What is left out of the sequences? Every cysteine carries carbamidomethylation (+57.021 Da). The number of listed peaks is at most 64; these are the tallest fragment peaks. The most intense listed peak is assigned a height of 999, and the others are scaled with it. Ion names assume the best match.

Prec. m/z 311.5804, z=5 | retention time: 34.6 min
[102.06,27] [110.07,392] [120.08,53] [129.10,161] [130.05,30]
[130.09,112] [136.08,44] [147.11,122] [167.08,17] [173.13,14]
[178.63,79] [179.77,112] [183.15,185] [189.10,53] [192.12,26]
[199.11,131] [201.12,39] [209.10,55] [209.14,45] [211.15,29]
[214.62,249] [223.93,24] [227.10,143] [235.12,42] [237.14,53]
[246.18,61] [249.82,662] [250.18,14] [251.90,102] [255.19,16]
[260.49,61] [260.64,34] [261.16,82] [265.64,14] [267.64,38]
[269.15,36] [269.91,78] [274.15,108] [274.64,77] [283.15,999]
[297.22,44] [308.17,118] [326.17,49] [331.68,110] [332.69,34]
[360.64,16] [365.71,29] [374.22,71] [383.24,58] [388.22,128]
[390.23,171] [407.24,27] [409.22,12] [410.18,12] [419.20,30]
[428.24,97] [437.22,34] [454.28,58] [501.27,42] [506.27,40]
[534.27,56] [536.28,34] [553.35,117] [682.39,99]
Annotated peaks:
147.11: y1 +K
246.18: y2 +V
383.24: y3 +H
192.12: y3^2+
454.28: y4 +A
553.35: y5 +V
682.39: y6 +E
390.23: y7^2+ +P
260.49: y7^3+
428.24: b3 +RRD
214.62: b3^2+
283.15: b4^2+ +H
189.10: b4^3+
331.68: b5^2+ +P
388.22: b6^2+ +L
501.27: b8^2+ +PE
129.10: y1-H2O
130.09: y1-NH3
274.15: b4-H2O^2+
274.64: b4-NH3^2+
308.17: p-NH3^5+
183.15: int PL-CO
199.11: int PE-CO
209.10: int AH
209.14: int HV-CO
211.15: int PL
227.10: int PE
235.12: int HP
237.14: int HV
326.17: int PEV
407.24: int VAHV
437.22: int EVAH
534.27: int PEVAH
102.06: imm E
110.07: imm H
Candidates, best first:
1. RRDHPLPEVAHVK, probability 99%
Monoisotopic mass: 1552.8586 Da
Matched intensity: 70%
Cleavages seen: 10 of 12
Organism: Homo sapiens
Order not fixed by the main ion series: R1-D3

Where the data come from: This sample is of Homo sapiens origin. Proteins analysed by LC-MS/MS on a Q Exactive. Conditions of this sample: method: Q Exactive, LC-MS/MS. The fragments were produced by HCD.